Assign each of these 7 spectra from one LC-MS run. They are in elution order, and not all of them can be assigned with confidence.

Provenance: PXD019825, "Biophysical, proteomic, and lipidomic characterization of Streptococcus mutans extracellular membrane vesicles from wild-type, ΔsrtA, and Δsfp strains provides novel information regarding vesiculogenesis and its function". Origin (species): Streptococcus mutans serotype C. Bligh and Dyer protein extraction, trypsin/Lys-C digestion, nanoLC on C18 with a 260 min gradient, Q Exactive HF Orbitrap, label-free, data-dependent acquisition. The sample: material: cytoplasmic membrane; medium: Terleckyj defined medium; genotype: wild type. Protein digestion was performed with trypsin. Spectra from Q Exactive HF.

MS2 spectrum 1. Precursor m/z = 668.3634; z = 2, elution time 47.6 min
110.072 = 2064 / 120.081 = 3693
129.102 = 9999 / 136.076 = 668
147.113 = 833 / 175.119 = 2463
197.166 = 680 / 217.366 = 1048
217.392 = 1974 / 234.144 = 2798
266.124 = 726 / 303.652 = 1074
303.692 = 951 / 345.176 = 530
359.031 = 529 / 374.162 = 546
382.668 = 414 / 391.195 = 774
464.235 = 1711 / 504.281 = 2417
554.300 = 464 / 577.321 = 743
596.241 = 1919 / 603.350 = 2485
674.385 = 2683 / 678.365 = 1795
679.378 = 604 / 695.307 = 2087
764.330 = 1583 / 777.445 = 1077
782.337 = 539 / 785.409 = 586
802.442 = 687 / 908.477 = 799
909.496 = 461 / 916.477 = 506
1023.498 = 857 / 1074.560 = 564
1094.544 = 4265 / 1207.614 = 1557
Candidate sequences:
1. KLADMVTLTESK | 0.99
Modifications: none; Backbone bonds with an ion: 10 of 11
Peak assignments:
110.072 = 2064 ? / 120.081 = 3693 ?
129.102 = 9999 y(1)-H2O+ / 136.076 = 668 ?
147.113 = 833 y(1)+ / 175.119 = 2463 ?
197.166 = 680 ? / 217.366 = 1048 ?
217.392 = 1974 ? / 234.144 = 2798 y(2)+
266.124 = 726 ? / 303.652 = 1074 ?
303.692 = 951 ? / 345.176 = 530 y(3)-H2O+
359.031 = 529 ? / 374.162 = 546 ?
382.668 = 414 ? / 391.195 = 774 ?
464.235 = 1711 y(4)+ / 504.281 = 2417 ?
554.300 = 464 ? / 577.321 = 743 y(5)+
596.241 = 1919 ? / 603.350 = 2485 ?
674.385 = 2683 ? / 678.365 = 1795 y(6)+
679.378 = 604 ? / 695.307 = 2087 ?
764.330 = 1583 ? / 777.445 = 1077 y(7)+
782.337 = 539 ? / 785.409 = 586 ?
802.442 = 687 ? / 908.477 = 799 y(8)+
909.496 = 461 ? / 916.477 = 506 ?
1023.498 = 857 y(9)+ / 1074.560 = 564 ?
1094.544 = 4265 y(10)+ / 1207.614 = 1557 y(11)+
Apparently also in the isolation window: HQDTNVSFGTNQAVLTDR, charge 3, m/z 668.32; its peaks: y(1)+ at 175.12, b(2)+ at 266.12, y(3)+ at 391.20, y(4)+ at 504.28, b(5)+ at 596.24, y(5)+ at 603.35, y(6)+ at 674.39, b(6)+ at 695.31, y(7)+ at 802.44, y(10)+ at 1074.56

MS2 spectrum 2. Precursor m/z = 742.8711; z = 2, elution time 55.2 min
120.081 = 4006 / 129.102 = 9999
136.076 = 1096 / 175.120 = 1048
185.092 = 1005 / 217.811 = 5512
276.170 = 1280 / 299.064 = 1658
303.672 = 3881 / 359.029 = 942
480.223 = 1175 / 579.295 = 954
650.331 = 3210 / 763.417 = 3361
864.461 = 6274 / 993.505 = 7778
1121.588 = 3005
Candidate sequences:
1. ESFKETLAVMSSR | 0.99
Modifications: none; Backbone bonds with an ion: 8 of 12
Peak assignments:
120.081 = 4006 imm. F / 129.102 = 9999 ?
136.076 = 1096 ? / 175.120 = 1048 y(1)+
185.092 = 1005 ? / 217.811 = 5512 ?
276.170 = 1280 FK internal / 299.064 = 1658 ?
303.672 = 3881 ? / 359.029 = 942 ?
480.223 = 1175 y(4)+ / 579.295 = 954 y(5)+
650.331 = 3210 y(6)+ / 763.417 = 3361 y(7)+
864.461 = 6274 y(8)+ / 993.505 = 7778 y(9)+
1121.588 = 3005 y(10)+

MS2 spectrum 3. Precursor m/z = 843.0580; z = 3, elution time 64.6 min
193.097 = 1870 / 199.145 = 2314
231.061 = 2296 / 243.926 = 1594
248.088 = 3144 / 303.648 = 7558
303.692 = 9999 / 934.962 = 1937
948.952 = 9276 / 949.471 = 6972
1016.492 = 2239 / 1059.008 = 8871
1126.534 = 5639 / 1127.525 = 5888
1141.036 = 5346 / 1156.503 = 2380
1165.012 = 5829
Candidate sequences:
1. VVAIEDGRIVRDEEEGEYGYND | 0.60
Peak assignments:
193.097 = 1870 ? / 199.145 = 2314 b(2)+
231.061 = 2296 y(2)-NH3+ / 243.926 = 1594 ?
248.088 = 3144 y(2)+ / 303.648 = 7558 ?
303.692 = 9999 ? / 934.962 = 1937 ?
948.952 = 9276 ? / 949.471 = 6972 ?
1016.492 = 2239 ? / 1059.008 = 8871 b(19)++
1126.534 = 5639 ? / 1127.525 = 5888 ?
1141.036 = 5346 ? / 1156.503 = 2380 y(20)-NH3++
1165.012 = 5829 y(20)++

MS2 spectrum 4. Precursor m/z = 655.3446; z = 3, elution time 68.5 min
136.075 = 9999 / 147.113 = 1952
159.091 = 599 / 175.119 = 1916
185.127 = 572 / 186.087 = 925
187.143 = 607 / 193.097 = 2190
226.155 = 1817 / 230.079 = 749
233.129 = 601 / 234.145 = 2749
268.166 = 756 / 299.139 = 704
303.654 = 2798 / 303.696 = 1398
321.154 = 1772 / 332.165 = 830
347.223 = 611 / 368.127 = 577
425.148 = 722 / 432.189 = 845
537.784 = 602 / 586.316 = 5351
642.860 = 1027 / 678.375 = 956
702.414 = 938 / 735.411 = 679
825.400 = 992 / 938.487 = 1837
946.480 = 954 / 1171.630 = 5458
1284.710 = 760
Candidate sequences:
1. AGGYM[Oxidation]IALPKEDQNLLSK | 0.99
Modifications: oxidation on M5; Backbone bonds with an ion: 10 of 17
Peak assignments:
136.075 = 9999 imm. Y / 147.113 = 1952 y(1)+
159.091 = 599 ? / 175.119 = 1916 ?
185.127 = 572 IA internal / 186.087 = 925 b(3)+
187.143 = 607 ? / 193.097 = 2190 ?
226.155 = 1817 PK internal / 230.079 = 749 ?
233.129 = 601 ? / 234.145 = 2749 y(2)+
268.166 = 756 ? / 299.139 = 704 ?
303.654 = 2798 ? / 303.696 = 1398 ?
321.154 = 1772 ? / 332.165 = 830 M[Oxidation]IA internal
347.223 = 611 y(3)+ / 368.127 = 577 GYM[Oxidation] internal
425.148 = 722 GGYM[Oxidation] internal / 432.189 = 845 b(5)-CH4SO+
537.784 = 602 y(9)++ / 586.316 = 5351 y(10)++
642.860 = 1027 y(11)++ / 678.375 = 956 y(12)++
702.414 = 938 y(6)+ / 735.411 = 679 ?
825.400 = 992 ? / 938.487 = 1837 y(17)-NH3++
946.480 = 954 y(8)+ / 1171.630 = 5458 y(10)+
1284.710 = 760 y(11)+

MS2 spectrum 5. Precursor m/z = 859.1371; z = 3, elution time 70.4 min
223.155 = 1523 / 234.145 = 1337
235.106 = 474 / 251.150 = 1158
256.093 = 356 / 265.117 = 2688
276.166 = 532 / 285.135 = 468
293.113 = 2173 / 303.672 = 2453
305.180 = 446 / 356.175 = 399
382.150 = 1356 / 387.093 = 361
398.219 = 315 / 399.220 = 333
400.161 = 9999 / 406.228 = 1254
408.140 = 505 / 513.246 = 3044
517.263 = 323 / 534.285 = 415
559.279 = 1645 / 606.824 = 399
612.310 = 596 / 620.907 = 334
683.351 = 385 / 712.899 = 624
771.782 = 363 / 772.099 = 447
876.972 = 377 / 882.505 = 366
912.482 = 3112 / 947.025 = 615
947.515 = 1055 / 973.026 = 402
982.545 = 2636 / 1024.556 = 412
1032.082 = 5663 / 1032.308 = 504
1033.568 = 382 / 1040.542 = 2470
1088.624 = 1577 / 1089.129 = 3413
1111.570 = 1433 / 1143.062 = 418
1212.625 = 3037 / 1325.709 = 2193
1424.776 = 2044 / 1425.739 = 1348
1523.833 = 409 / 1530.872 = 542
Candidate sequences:
1. DFHIVAETGIHARPATLLVQTASK | 0.90
Modifications: none; Backbone bonds with an ion: 9 of 23
Peak assignments:
223.155 = 1523 HI-CO internal / 234.145 = 1337 y(2)+
235.106 = 474 a(2)+ / 251.150 = 1158 HI internal
256.093 = 356 ? / 265.117 = 2688 ?
276.166 = 532 ? / 285.135 = 468 FH internal
293.113 = 2173 ? / 303.672 = 2453 ?
305.180 = 446 y(3)+ / 356.175 = 399 ?
382.150 = 1356 b(3)-H2O+ / 387.093 = 361 ?
398.219 = 315 FHI internal / 399.220 = 333 ?
400.161 = 9999 b(3)+ / 406.228 = 1254 y(4)+
408.140 = 505 ? / 513.246 = 3044 b(4)+
517.263 = 323 y(5)-NH3+ / 534.285 = 415 y(5)+
559.279 = 1645 ? / 606.824 = 399 ?
612.310 = 596 b(5)+ / 620.907 = 334 ?
683.351 = 385 b(6)+ / 712.899 = 624 ?
771.782 = 363 ? / 772.099 = 447 ?
876.972 = 377 ? / 882.505 = 366 y(17)++
912.482 = 3112 ? / 947.025 = 615 y(18)++
947.515 = 1055 ? / 973.026 = 402 ?
982.545 = 2636 y(19)++ / 1024.556 = 412 ?
1032.082 = 5663 y(20)++ / 1032.308 = 504 ?
1033.568 = 382 ? / 1040.542 = 2470 ?
1088.624 = 1577 y(21)++ / 1089.129 = 3413 y(21)++ isotope
1111.570 = 1433 ? / 1143.062 = 418 ?
1212.625 = 3037 ? / 1325.709 = 2193 ?
1424.776 = 2044 ? / 1425.739 = 1348 ?
1523.833 = 409 ? / 1530.872 = 542 ?

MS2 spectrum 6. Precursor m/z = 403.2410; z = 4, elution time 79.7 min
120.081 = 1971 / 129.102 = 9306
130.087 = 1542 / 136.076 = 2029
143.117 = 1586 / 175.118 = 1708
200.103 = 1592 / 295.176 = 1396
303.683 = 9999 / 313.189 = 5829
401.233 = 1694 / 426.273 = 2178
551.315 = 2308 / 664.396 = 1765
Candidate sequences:
1. QAIIQAALHLFKEK | 0.90
Modifications: none; Backbone bonds with an ion: 6 of 13
Peak assignments:
120.081 = 1971 imm. F / 129.102 = 9306 y(1)-H2O+
130.087 = 1542 y(1)-NH3+ / 136.076 = 2029 ?
143.117 = 1586 ? / 175.118 = 1708 ?
200.103 = 1592 b(2)+ / 295.176 = 1396 b(3)-H2O+
303.683 = 9999 ? / 313.189 = 5829 b(3)+
401.233 = 1694 y(6)++ / 426.273 = 2178 b(4)+
551.315 = 2308 y(4)+ / 664.396 = 1765 y(5)+

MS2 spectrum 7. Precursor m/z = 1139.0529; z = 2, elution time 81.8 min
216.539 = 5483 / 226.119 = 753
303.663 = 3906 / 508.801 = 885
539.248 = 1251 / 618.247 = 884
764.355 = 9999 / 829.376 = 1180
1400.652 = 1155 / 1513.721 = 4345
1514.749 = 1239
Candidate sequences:
1. KGTGPGAEMTGWLNLPQNYDK | 0.60
Peak assignments:
216.539 = 5483 ? / 226.119 = 753 PQ internal
303.663 = 3906 ? / 508.801 = 885 ?
539.248 = 1251 y(4)+ / 618.247 = 884 PQNYD internal
764.355 = 9999 y(6)+ / 829.376 = 1180 b(9)+
1400.652 = 1155 b(14)+ / 1513.721 = 4345 b(15)+
1514.749 = 1239 ?